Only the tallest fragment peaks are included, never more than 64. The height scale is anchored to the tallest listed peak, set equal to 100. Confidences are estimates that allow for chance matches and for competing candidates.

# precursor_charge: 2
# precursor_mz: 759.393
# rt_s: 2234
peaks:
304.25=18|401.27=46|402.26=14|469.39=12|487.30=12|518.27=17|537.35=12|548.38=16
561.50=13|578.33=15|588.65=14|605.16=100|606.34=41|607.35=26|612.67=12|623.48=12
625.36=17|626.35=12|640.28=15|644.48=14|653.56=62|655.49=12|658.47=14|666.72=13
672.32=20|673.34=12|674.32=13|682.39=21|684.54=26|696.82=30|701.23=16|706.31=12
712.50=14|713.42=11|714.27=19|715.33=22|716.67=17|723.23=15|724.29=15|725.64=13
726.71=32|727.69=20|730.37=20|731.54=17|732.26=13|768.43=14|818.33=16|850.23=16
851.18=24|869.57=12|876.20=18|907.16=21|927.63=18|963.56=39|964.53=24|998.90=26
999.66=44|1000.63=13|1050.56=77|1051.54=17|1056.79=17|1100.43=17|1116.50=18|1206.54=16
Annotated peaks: y(2) +ER = 304.25 | y(4) +VD = 518.27 | y(8) = 963.56 | y(9) +S = 1050.56 | y(11) +GV = 1206.54 | y(12) 2+ +V = 653.56 | y(3)-H2O = 401.27 | y(6)-H2O = 730.37 | b(6)-H2O = 537.35 | y(3)-H2O isotope = 402.26 | y(8) isotope = 964.53 | y(9) isotope = 1051.54
Best hit: VLVGVSSQTEVDER
Est. probability: 99%
Competing matches: none found
Modified residues: none
Chemical formula: C63H108N18O25
Calculated monoisotopic mass: 1516.7733 Da
Bonds covered: 6 of 13
From protein: Flagellar attachment zone protein 1 conserved domain-containing protein (TCDM_05004, V5AZQ0)
Protein positions: 980-993
Residues the ladder does not order: V1-L2, G4-V5, S7-E10, V11-D12, E13-R14

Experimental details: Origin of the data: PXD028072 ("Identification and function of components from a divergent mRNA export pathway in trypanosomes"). Sample: Trypanosoma cruzi Dm28c. Sample conditions: strain: Dm28c; genotype: wild type. Digestion was done with trypsin. Tandem mass spectra were obtained on LTQ Orbitrap XL ETD. The fragment scans are low resolution (about ±0.5 m/z).